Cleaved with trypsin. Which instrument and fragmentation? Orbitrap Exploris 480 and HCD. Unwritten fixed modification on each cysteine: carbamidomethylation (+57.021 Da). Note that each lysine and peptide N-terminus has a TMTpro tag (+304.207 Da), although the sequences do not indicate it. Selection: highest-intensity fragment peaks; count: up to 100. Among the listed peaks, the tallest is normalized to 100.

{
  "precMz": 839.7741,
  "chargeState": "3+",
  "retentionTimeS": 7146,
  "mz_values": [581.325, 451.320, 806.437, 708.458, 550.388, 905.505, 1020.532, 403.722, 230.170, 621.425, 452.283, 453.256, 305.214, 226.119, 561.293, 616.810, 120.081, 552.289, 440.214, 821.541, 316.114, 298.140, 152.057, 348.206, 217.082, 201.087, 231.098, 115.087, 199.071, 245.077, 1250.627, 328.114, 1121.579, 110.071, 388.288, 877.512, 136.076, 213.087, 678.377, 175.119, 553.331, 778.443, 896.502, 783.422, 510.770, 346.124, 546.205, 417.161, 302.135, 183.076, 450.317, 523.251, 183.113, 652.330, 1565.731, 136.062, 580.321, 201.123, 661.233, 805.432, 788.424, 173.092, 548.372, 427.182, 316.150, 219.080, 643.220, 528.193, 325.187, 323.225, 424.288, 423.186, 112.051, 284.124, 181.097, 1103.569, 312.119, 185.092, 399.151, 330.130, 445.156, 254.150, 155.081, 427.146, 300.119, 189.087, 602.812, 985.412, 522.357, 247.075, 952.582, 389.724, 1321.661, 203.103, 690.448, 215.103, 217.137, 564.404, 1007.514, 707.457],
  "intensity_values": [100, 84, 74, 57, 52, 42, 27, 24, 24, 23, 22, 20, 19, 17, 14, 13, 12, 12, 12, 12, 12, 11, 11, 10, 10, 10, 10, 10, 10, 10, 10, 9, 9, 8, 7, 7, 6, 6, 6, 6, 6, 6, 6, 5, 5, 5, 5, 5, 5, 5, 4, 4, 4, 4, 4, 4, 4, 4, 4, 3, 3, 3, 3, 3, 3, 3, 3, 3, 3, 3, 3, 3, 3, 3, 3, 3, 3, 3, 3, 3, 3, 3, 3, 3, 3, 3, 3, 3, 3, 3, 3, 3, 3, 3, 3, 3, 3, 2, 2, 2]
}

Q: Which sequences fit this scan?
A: FEPQVDTEAEDMISAVK (very high)

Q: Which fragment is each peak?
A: 451.320 (y1), 550.388 (y2), 621.425 (y3), 708.458 (y4), 821.541 (y5), 952.582 (y6), 452.283 (b1), 581.325 (b2), 678.377 (b3), 806.437 (b4), 905.505 (b5), 1020.532 (b6), 1121.579 (b7), 1250.627 (b8), 1321.661 (b9), 1565.731 (b11), 690.448 (y4-H2O), 788.424 (b4-H2O), 1103.569 (b7-H2O), 424.288 (a1), 553.331 (a2), 778.443 (a4), 877.512 (a5), 173.092 (internal EA-CO), 183.076 (internal EA-H2O), 183.113 (internal IS-H2O), 189.087 (internal DT-CO), 199.071 (internal DT-H2O), 201.087 (internal EA), 201.123 (internal IS), 203.103 (internal TE-CO), 213.087 (internal TE-H2O), 215.103 (internal VD), 217.082 (internal DT), 219.080 (internal DM-CO), 226.119 (internal PQ), 231.098 (internal TE), 245.077 (internal ED), 247.075 (internal DM), 284.124 (internal TEA-H2O), 298.140 (internal VDT-H2O), 302.135 (internal TEA), 312.119 (internal EAE-H2O), 316.114 (internal AED), 316.150 (internal VDT), 325.187 (internal PQV), 328.114 (internal DTE-H2O), 330.130 (internal EAE), 346.124 (internal DTE), 417.161 (internal DTEA), 440.214 (internal PQVD), 445.156 (internal EAED), 120.081 (immonium F), 305.214 (tag ion)

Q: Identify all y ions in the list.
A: y1, y2, y3, y4, y5 and y6.